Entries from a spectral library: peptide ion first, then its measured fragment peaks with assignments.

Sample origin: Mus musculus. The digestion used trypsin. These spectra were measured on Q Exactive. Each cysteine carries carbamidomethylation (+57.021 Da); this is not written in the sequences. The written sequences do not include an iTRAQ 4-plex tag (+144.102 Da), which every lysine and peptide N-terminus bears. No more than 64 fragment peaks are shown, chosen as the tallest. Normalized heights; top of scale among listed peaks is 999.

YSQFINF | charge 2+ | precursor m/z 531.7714
<pre>
110.0710/20
120.0810/689 imm. F
136.0760/32 imm. Y
145.1080/97 tag ion
153.1020/21
159.0920/20
166.0860/208 y(1)
175.0870/45
175.1190/25
200.0710/109
201.1060/28
217.0970/20
221.0920/129
228.0520/49
228.1340/36 int(IN)
232.1410/34
233.1640/30
234.1240/56
245.0920/50
246.0760/224
248.1380/25
258.1930/25
262.1180/26 y(2)-H2O
263.1020/200 y(2)-NH3
280.1290/106 y(2)
280.1770/23 a(1)
291.2150/48
303.1210/26
308.1730/129 b(1)
327.2140/23
348.2370/17
362.2520/22
374.1570/37
377.1930/30 b(2)-H2O
379.2090/32
390.2280/23
394.2210/25
395.2040/86 b(2)
412.2310/106
416.2590/17
418.2230/69
434.1600/24
440.2990/20
474.2850/18
477.2580/27
493.2520/38
495.2690/171 a(3)
498.2830/42
503.3140/17
505.2530/177 b(3)-H2O
522.2610/33
523.2630/999 b(3)
526.2780/49
625.3090/33
626.3450/32
642.3370/394 a(4)
652.3230/22 b(4)-H2O
653.3050/41 b(4)-NH3
669.3320/30
670.3320/637 b(4)
755.4210/25 a(5)
783.4160/53 b(5)
897.4610/18 b(6)
898.4450/55
</pre>
Confidence: almost certain, 99%

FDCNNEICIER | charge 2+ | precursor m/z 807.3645
<pre>
110.0710/216
112.0870/56 imm. R-NH3
133.0430/154 imm. C(cam)
136.0750/90
138.0550/64
145.1090/469 tag ion
158.0920/94 y(1)-NH3
159.0920/418
163.1190/91
175.1190/794 y(1)
178.1980/87
204.1120/68
221.1400/110
225.0980/60
228.1820/154
244.0930/60
246.1260/120
249.1350/73
264.1810/84 a(1)
274.1220/106
291.2150/999
292.1770/89 b(1)
298.1170/59
302.1010/55
304.1620/118 y(2)
338.1460/96
371.1440/90
389.1260/65 int(CNN)
401.2630/141
402.2470/350
403.1640/84 int(EIC)
407.2030/311 b(2)
419.2740/197
539.2410/73 a(3)
545.2510/75
550.2570/59
567.2390/91 b(3)
577.2760/118 y(4)
580.2750/64
596.3130/94
605.3530/654
633.1960/66
672.3420/62 y(5)-H2O
681.2780/116 b(4)
690.3610/173 y(5)
743.3810/494
774.4070/66
790.3970/58
795.3230/200 b(5)
799.3530/87
819.4080/92 y(6)
907.3330/86 b(6)-NH3
916.4270/80 y(7)-NH3
924.3700/278 b(6)
933.4450/113 y(7)
1030.4640/62 y(8)-NH3
1037.4480/111 b(7)
1047.4860/128 y(8)
1106.4850/55
1207.5190/345 y(9)
1322.5389/248 y(10)
1468.7220/80
1469.6110/499
1481.8199/54
</pre>
Confidence: almost certain, 99%

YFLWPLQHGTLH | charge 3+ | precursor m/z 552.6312
<pre>
101.0710/61 imm. Q
110.0710/498 imm. H
120.0810/149 imm. F
130.0650/204
136.0760/87 imm. Y
145.1080/160 tag ion
156.0770/670 y(1)
159.0920/812 imm. W
169.1340/49
183.1490/128 int(PL-CO)
185.0920/49
187.0870/132
195.0880/110 int(HG)
197.1280/68
211.1440/67 int(PL)
227.1030/84
249.0980/68
269.1610/118 y(2)
278.1250/50 int(HGT-H2O)
282.6480/66 y(5)++
283.1440/59
291.2150/357
296.1350/136 int(HGT)
308.1730/212 b(1)
311.1390/66
326.1710/54
339.2020/76 int(PLQ)
370.2090/55 y(3)
389.1560/94
391.2080/58
404.2990/150
407.1670/99
409.2190/185 y(4)-H2O
427.2270/193 y(4)
438.2840/63
455.2410/508 b(2)
462.2800/75
475.2470/87
482.1770/58
493.7420/66
502.2390/60
533.3180/72
537.2790/58
540.3310/256 a(3)
564.2890/202 y(5)
568.3250/999 b(3)
581.3170/73
581.8030/50
590.3790/74
625.3470/56
634.3300/51 int(PLQHGT)
674.3390/73 y(6)-H2O
675.3210/121 y(6)-NH3
710.4150/161
719.4280/59
726.4090/159 a(4)
747.4170/50
754.4040/238 b(4)
755.3150/232
805.4320/59 y(7)
826.3530/140
902.4840/108 y(8)
936.5020/84
959.5490/56
</pre>
Confidence: almost certain, 99%